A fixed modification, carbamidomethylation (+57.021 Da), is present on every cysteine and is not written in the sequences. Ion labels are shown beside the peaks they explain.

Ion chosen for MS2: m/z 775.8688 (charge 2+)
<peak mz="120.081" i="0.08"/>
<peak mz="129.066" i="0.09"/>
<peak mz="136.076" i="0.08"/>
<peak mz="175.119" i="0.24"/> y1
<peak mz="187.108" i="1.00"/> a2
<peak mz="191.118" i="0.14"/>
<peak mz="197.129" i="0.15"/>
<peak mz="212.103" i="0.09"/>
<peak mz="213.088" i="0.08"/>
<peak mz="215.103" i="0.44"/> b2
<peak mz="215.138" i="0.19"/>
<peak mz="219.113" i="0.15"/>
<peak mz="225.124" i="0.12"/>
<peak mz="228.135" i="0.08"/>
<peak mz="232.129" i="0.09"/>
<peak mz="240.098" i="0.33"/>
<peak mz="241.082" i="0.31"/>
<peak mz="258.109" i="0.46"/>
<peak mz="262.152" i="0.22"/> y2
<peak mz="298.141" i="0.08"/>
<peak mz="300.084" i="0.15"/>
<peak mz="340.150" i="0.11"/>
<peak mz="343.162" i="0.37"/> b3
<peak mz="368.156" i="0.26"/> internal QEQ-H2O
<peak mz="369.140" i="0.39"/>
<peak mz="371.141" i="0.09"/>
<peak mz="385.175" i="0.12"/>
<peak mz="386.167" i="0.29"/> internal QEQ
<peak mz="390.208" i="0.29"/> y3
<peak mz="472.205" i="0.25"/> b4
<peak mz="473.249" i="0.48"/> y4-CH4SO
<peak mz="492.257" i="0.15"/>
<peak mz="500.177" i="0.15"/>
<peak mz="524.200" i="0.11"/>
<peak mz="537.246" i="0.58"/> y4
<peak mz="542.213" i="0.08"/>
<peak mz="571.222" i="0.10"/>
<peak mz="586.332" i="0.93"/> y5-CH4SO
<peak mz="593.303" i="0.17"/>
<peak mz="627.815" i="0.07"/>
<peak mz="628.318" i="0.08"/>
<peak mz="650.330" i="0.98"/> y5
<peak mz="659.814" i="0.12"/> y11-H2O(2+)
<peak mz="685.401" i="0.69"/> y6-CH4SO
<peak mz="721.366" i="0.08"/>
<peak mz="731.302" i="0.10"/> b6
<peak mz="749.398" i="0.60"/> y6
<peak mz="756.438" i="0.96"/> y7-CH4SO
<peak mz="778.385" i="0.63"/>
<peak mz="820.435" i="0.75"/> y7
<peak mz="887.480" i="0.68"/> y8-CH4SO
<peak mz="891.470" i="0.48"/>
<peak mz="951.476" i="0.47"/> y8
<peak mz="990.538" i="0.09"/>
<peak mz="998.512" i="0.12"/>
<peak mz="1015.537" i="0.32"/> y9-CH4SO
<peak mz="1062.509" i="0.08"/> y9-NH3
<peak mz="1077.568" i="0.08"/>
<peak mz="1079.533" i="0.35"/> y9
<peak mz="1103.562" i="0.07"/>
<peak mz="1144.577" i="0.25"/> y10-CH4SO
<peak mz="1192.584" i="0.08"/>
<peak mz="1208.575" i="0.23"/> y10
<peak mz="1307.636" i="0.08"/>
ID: DVQEQMAVLM(ox)QSR, 99%
Molecular formula: C62H107N19O23S2
Precursor mass error: +0.1 ppm
Intensity explained: 67%
Cleavages seen: 11 of 12
Order taken from the database: D1-V2

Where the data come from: Sample: Homo sapiens. Proteins were digested with trypsin. Ion dissociation was performed by HCD.